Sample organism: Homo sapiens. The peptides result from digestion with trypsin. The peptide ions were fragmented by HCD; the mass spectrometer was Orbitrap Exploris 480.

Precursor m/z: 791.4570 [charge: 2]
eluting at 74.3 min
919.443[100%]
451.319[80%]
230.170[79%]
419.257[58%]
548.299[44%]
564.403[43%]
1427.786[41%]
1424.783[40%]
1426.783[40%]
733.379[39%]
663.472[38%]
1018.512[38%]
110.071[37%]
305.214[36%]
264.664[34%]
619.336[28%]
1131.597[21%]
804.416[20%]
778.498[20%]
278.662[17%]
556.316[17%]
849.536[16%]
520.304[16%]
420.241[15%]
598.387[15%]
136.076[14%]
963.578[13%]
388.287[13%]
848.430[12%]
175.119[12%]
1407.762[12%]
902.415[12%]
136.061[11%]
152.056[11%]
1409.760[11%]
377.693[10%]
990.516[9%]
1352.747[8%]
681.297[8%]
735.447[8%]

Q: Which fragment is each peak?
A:
* 451.319 = y(1) +K[TMTpro]
* 564.403 = y(2) +L
* 663.472 = y(3) +V
* 778.498 = y(4) +D
* 849.536 = y(5) +A
* 963.578 = y(6) +N
* 419.257 = b(1) +[TMTpro]-N
* 548.299 = b(2) +E
* 619.336 = b(3) +A
* 733.379 = b(4) +N
* 804.416 = b(5) +A
* 919.443 = b(6) +D
* 1018.512 = b(7) +V
* 1131.597 = b(8) +L
* 902.415 = b(6)-NH3
* 520.304 = a(2)
* 990.516 = a(7)
* 305.214 = whole tag

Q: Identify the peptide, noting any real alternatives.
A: [TMTpro]-NEANADVLK[TMTpro] (99%)

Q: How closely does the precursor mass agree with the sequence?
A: The expected m/z is 791.4582, making the error -1.6 ppm.

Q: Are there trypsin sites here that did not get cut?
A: None were missed.

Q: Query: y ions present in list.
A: y1, y2, y3, y4, y5 and y6.